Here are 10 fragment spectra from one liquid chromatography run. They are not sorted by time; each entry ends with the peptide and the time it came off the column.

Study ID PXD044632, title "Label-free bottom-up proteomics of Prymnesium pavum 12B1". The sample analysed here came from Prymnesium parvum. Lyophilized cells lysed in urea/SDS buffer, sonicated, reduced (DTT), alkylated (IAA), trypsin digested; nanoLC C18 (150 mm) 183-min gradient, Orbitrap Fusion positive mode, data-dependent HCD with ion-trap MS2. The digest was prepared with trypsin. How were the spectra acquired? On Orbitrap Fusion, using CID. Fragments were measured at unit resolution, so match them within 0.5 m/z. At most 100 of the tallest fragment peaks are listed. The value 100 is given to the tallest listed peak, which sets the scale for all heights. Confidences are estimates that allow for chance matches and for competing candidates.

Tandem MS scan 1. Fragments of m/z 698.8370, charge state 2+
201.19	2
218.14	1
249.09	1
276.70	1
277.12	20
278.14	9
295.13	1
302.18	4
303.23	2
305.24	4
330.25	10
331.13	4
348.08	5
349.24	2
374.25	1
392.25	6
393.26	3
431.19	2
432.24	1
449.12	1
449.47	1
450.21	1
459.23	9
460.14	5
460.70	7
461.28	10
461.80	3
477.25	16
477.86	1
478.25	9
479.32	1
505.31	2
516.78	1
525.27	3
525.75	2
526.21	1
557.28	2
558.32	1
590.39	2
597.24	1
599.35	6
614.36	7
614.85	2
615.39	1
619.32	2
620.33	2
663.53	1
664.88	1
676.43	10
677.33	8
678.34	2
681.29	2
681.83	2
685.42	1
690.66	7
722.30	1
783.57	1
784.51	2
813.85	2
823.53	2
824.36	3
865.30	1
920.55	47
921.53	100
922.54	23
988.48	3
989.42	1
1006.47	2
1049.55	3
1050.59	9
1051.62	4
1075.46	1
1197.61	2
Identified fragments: y3 +SAK at 305.24, y4 +S at 392.25, y5 +I at 505.31, y7 +GN at 676.43, y8 +F at 823.53, y9 +P at 920.55, y9++ at 460.70, y10 +E at 1049.55, y10++ at 525.27, b3 +EAF at 348.08, b4 +E at 477.25, b3-H2O at 330.25, b4-H2O at 459.23, b9-NH3 at 988.48, b9-NH3 isotope at 989.42
Sequence: EAFEPFGNISSAK (0.99)
Eluted at 83.7 min

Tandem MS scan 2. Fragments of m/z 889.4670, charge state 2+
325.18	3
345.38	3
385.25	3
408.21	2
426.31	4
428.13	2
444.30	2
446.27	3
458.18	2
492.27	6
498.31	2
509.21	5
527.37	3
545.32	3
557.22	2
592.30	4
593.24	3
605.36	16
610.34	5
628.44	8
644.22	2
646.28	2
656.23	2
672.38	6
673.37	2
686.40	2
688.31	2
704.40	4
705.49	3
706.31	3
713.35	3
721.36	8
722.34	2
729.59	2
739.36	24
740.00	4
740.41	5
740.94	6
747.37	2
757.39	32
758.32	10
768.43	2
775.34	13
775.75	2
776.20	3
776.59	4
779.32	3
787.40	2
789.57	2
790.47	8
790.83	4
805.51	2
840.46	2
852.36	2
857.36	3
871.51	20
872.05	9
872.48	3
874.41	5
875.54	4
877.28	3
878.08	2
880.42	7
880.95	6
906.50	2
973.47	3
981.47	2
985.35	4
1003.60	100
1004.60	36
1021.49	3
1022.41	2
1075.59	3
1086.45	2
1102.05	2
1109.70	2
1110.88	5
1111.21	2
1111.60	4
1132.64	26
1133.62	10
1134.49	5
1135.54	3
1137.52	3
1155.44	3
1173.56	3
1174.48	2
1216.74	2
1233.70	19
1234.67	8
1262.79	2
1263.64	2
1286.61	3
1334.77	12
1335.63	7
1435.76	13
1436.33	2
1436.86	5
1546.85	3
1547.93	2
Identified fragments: y3 +LGR at 345.38, y4 +M[+15.9949] at 492.27, y5 +L at 605.36, y6 +V at 704.40, y7 +T at 805.51, y9 +PT at 1003.60, y10 +E at 1132.64, y11 +T at 1233.70, y12 +T at 1334.77, y13 +T at 1435.76, b5 at 444.30, b6 +T at 545.32, b7 +T at 646.28, b8 +E at 775.34, b9 +P at 872.48, b10 +T at 973.47, b12 +TV at 1173.56, b13 +L at 1286.61, b15 +M[+15.9949]L at 1546.85, y6-H2O at 686.40, y7-H2O at 787.40, b4-H2O at 325.18, b5-H2O at 426.31, b6-H2O at 527.37, b7-H2O at 628.44, b8-H2O at 757.39, b8-H2O isotope at 758.32, y9 isotope at 1004.60, y10 isotope at 1133.62, b12 isotope at 1174.48, y11 isotope at 1234.67, y12 isotope at 1335.63, b15 isotope at 1547.93
Sequence: AATVTTTEPTTVLM[+15.9949]LGR (0.99)
Eluted at 82.2 min

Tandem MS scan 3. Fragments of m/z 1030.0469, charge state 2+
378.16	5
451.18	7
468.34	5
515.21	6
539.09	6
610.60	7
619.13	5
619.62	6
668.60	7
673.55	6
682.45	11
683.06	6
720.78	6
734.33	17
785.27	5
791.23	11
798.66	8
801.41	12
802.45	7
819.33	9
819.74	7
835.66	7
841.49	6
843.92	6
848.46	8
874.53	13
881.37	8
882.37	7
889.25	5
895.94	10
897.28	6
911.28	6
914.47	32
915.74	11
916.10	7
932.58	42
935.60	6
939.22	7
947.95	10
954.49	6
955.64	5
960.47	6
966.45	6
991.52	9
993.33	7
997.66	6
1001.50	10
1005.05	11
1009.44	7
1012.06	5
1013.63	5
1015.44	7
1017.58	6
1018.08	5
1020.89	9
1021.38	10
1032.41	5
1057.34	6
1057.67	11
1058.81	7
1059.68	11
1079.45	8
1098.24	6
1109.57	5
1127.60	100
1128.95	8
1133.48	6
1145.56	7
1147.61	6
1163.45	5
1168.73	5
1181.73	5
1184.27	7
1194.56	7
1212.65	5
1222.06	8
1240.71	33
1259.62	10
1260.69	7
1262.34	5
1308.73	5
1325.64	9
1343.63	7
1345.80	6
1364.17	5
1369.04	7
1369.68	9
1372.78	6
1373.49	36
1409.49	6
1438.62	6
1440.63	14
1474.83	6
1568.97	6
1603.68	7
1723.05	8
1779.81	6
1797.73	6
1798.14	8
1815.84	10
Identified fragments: y5 at 515.21, y11 at 1127.60, y12 +L at 1240.71, y13 +E at 1369.68, y14 +A at 1440.63, y16++ +LQ at 841.49, b3 +TYI at 378.16, b7 at 819.33, b8 +L at 932.58, b17 at 1815.84, y11-H2O at 1109.57, b7-H2O at 801.41, b8-H2O at 914.47, a7 at 791.23, a9 at 1001.50, p-H2O++ at 1020.89
Sequence: TYILQAELPEGDTLATVPK (0.99)
Eluted at 100.7 min

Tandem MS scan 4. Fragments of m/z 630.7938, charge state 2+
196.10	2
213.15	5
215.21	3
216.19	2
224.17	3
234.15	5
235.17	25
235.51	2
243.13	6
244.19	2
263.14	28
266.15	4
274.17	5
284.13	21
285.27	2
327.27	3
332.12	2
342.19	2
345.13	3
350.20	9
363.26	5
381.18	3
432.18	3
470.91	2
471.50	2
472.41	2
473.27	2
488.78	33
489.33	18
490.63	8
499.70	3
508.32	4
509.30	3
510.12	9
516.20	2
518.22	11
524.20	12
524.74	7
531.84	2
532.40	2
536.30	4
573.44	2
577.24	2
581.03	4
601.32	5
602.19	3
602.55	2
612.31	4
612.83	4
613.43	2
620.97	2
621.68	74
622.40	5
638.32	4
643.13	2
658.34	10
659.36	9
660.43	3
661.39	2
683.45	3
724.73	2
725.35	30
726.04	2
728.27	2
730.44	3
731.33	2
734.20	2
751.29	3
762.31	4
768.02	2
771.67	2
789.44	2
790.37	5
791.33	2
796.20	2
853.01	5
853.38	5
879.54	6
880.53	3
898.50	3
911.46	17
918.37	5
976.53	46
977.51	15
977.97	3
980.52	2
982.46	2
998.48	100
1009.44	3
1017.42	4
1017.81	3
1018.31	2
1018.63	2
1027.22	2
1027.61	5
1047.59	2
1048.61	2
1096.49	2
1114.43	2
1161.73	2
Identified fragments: y2 +SK at 234.15, y3 +E at 363.26, y4 +F at 510.12, y5 +Q at 638.32, y6 +S at 725.35, y7 +W at 911.46, y8 +S at 998.48, b2 +VY at 263.14, b3 +S at 350.20, b4 +W at 536.30, b6 +SQ at 751.29, b7 +F at 898.50, b8 +E at 1027.61, b9 +S at 1114.43, b4-H2O at 518.22, b8-H2O at 1009.44, b9-H2O at 1096.49, a2 at 235.17, a4 at 508.32, p-H2O++ at 621.68
Sequence: VYSWSQFESK (0.99)
Eluted at 78.4 min

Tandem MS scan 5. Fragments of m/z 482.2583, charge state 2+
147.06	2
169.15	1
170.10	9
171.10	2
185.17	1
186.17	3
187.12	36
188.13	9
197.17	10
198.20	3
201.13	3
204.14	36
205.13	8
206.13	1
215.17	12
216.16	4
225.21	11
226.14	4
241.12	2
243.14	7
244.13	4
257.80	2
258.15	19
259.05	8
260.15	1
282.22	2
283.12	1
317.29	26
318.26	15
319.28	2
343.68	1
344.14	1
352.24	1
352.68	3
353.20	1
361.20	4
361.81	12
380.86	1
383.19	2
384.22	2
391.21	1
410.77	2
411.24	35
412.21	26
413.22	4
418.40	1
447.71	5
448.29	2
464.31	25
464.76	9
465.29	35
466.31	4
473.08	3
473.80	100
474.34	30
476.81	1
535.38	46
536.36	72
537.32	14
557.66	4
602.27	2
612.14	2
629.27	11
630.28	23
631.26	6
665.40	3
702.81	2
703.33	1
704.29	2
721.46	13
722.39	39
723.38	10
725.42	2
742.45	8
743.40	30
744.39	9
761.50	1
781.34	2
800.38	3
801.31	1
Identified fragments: y2 +GK at 204.14, y3 +L at 317.29, y4 +F at 464.31, y5 +A at 535.38, y7 +GE at 721.46, y7++ at 361.20, b2 +EI at 243.14, y2-H2O at 186.17, y2-NH3 at 187.12, b2-H2O at 225.21, b3-H2O at 282.22, b4-H2O at 411.24, b6-H2O at 629.27, b7-H2O at 742.45, a2 at 215.17
Sequence: EIGEAFLGK (0.99)
Eluted at 69.5 min

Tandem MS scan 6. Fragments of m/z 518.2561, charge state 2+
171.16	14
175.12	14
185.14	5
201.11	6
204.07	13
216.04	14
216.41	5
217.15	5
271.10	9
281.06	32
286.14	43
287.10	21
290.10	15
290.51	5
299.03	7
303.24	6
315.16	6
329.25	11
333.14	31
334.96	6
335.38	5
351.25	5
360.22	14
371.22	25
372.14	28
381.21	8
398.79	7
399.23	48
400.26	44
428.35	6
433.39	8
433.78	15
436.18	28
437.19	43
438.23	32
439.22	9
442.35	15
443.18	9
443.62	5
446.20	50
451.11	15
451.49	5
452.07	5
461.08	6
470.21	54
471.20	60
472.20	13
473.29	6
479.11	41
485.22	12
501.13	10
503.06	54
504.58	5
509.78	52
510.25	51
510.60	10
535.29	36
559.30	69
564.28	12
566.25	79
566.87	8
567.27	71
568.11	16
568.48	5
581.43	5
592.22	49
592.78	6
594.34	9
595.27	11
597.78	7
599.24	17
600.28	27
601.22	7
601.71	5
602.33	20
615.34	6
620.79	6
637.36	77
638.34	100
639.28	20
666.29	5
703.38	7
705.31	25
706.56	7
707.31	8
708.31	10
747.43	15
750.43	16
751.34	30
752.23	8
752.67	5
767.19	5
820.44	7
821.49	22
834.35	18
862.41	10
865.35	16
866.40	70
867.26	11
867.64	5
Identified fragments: y1 +R at 175.12, y2 +D at 290.10, y3 +F at 437.19, y4 +E at 566.25, y5 +A at 637.36, y6 +L at 750.43, y7 +D at 865.35, b2 +GL at 171.16, b3 +D at 286.14, b4 +L at 399.23, b5 +A at 470.21, b6 +E at 599.24, b4-H2O at 381.21, a4 at 371.22
Sequence: GLDLAEFDR (0.99)
Eluted at 84.3 min

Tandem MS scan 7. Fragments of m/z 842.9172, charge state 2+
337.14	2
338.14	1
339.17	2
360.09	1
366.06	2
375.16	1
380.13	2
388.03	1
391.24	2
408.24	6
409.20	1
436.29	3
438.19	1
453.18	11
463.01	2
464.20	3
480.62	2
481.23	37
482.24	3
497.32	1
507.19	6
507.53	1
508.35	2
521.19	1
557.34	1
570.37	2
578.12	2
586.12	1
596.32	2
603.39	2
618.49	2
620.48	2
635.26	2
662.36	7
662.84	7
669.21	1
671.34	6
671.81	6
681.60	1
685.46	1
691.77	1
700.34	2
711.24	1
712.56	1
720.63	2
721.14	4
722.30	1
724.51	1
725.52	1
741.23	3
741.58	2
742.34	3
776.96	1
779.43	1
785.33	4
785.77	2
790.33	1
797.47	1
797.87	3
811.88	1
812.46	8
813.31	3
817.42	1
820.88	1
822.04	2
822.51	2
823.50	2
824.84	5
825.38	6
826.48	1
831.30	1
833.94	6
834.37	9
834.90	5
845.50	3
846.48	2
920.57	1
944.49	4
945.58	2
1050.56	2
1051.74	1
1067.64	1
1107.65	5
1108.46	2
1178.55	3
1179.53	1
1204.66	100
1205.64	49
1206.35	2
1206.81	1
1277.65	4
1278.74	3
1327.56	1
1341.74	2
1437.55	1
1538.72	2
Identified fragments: y3 +C[+57.0215]TK at 408.24, y4 +V at 507.19, y7 +PIQ at 845.50, y8 +V at 944.49, y9 +Y at 1107.65, y10 +P at 1204.66, y11++ +H at 671.34, y13++ +EV at 785.33, b4 at 481.23, b6 +PY at 741.23, b10 at 1178.55, b11 +V at 1277.65, b13 +C[+57.0215]T at 1538.72, y11-H2O++ at 662.36, a4 at 453.18, a7 at 812.46, p-H2O++ at 833.94, y3 isotope at 409.20, b4 isotope at 482.24, y7 isotope at 846.48, y8 isotope at 945.58, y9 isotope at 1108.46, b10 isotope at 1179.53, y10 isotope at 1205.64, b11 isotope at 1278.74
Sequence: DEVHPYVPIQVC[+57.0215]TK (0.99)
Eluted at 70.2 min

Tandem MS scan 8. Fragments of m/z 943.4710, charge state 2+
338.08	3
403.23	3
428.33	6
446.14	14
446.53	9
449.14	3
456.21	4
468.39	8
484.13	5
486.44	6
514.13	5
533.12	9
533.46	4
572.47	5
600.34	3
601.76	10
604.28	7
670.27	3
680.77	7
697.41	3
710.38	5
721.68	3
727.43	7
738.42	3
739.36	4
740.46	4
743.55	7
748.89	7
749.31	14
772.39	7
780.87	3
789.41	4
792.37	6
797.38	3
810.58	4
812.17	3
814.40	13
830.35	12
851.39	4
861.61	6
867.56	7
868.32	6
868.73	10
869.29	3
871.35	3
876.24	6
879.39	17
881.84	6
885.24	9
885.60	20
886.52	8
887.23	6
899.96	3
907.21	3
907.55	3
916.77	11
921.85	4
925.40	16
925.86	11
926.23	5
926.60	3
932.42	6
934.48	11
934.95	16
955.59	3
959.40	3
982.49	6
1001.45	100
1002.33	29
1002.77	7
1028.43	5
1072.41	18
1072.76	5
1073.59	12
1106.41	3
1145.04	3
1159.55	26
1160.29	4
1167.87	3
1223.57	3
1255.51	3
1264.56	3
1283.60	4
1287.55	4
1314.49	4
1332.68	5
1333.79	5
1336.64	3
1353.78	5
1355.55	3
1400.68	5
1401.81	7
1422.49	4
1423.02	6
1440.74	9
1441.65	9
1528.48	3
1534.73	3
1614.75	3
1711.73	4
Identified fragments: y4 at 446.14, y5 +S at 533.12, y6 +A at 604.28, y8 +GQ at 789.41, y10 +PD at 1001.45, y11 +A at 1072.41, y12 +S at 1159.55, y13 +Q at 1287.55, y14 +L at 1400.68, y16++ +MQ at 830.35, b4 at 486.44, b6 +LQ at 727.43, b7 +S at 814.40, b8 +A at 885.60, b9 +P at 982.49, b13 at 1353.78, b14 +S at 1440.74, b17 +PSS at 1711.73, y8-NH3 at 772.39, b6-NH3 at 710.38, b7-NH3 at 797.38, b8-H2O at 867.56, b12-H2O at 1264.56, b13-NH3 at 1336.64, p-H2O++ at 934.48, b8 isotope at 886.52, y10 isotope at 1002.33, b14 isotope at 1441.65
Sequence: LIMQLQSAPDGQASPSSR (0.99)
Eluted at 69.7 min

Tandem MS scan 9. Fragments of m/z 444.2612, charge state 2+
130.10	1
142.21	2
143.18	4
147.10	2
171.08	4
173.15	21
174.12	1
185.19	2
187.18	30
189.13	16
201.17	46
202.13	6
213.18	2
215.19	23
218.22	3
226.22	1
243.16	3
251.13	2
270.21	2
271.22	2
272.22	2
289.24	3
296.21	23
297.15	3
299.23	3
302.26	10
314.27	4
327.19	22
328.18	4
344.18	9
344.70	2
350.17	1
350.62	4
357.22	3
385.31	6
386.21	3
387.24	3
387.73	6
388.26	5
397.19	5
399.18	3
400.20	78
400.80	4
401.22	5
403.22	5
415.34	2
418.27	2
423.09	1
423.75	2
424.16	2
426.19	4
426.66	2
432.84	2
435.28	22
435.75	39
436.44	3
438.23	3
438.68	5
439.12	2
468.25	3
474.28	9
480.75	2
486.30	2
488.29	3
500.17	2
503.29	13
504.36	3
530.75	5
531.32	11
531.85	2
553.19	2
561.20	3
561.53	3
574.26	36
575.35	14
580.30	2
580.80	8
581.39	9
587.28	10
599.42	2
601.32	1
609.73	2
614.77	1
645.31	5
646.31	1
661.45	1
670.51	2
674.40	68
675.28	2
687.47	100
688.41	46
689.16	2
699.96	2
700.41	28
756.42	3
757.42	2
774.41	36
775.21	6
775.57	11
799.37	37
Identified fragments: y2 +AK at 218.22, y3 +A at 289.24, y4 +V at 388.26, y5 +D at 503.29, y6 +A at 574.26, y7 +L at 687.47, y7++ at 344.18, y8 +S at 774.41, b2 +IS at 201.17, b3 +L at 314.27, b4 +A at 385.31, b6 +DV at 599.42, y3-NH3 at 272.22, y5-NH3 at 486.30, y8-H2O at 756.42, b3-H2O at 296.21, b6-H2O at 581.39, a2 at 173.15, a4 at 357.22, p-H2O++ at 435.75, y5 isotope at 504.36, y6 isotope at 575.35, y7 isotope at 688.41
Sequence: ISLADVAAK (0.99)
Eluted at 60.6 min

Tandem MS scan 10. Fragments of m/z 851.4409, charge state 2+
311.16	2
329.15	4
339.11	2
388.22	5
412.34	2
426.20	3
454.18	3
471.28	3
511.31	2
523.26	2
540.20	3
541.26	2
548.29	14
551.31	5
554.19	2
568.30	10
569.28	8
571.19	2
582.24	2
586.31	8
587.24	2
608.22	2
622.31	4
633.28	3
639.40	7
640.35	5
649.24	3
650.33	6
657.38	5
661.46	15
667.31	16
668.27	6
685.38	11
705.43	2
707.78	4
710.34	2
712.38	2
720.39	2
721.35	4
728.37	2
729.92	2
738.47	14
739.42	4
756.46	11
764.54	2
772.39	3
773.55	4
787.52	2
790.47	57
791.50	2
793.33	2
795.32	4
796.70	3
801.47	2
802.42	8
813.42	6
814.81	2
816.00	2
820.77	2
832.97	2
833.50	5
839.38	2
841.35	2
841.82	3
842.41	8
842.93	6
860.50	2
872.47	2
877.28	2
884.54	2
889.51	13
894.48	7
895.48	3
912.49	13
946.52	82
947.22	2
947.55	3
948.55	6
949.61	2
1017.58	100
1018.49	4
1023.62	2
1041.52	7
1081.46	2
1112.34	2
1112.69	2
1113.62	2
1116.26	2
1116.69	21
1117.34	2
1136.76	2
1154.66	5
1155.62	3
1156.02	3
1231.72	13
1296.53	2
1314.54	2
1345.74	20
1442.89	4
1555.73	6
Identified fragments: y4 at 388.22, y5 +C[+57.0215] at 548.29, y6 +L at 661.46, y7 +E at 790.47, y8 +V at 889.51, y9 +G at 946.52, y10 +A at 1017.58, y11 +V at 1116.69, y12 +D at 1231.72, y13 +N at 1345.74, b5 at 471.28, b6 +D at 586.31, b7 +V at 685.38, b8 +A at 756.46, b9 +G at 813.42, b10 +V at 912.49, b11 +E at 1041.52, b12 +L at 1154.66, b16 at 1555.73, y7-H2O at 772.39, b5-NH3 at 454.18, b6-H2O at 568.30, b7-H2O at 667.31, b8-H2O at 738.47, b10-H2O at 894.48, a4 at 329.15, a7 at 657.38, p-H2O++ at 842.41, b6 isotope at 587.24, y7 isotope at 791.50, y10 isotope at 1018.49, b12 isotope at 1155.62
Sequence: VGSINDVAGVELC[+57.0215]GALK (0.99)
Eluted at 91.0 min